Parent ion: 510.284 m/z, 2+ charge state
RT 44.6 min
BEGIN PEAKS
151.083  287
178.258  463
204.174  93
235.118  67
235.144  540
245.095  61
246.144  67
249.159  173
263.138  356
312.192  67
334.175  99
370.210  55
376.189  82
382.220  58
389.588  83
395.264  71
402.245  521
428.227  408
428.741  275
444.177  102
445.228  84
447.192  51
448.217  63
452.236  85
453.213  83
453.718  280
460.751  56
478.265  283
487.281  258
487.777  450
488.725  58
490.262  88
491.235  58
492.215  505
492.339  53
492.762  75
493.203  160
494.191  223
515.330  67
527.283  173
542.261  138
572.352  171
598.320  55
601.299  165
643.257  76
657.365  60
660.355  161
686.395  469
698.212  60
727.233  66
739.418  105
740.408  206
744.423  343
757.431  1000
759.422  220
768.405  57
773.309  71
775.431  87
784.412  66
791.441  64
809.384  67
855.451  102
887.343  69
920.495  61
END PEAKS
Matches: {"VYANGIRNI": 0.99}
Modifications: none; Molecular formula: C45H74N14O13; Intensity explained: 36%; Cleavages seen: 7 of 8; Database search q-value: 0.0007; Protein: E3 ubiquitin-protein ligase MARCHF6 (MARCHF6, O60337); Location: 792-800; Order taken from the database: N8-I9
Ions assigned: a2 (235.14), y2 (246.14), b2 (263.14), b3 (334.18), y3 (402.25), b4 (448.22), y8-NH3 2+ (452.24), y8 2+ (460.75), y4 (515.33), y5 (572.35), b6-NH3 (601.30), y6 (686.40), y7-NH3 (740.41), y7 (757.43), y8 (920.50)

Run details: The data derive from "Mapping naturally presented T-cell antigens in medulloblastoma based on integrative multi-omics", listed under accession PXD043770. The sample under study is from Homo sapiens. Protease digestion: not performed. MS2 spectra: CID, acquired on Orbitrap Fusion Lumos.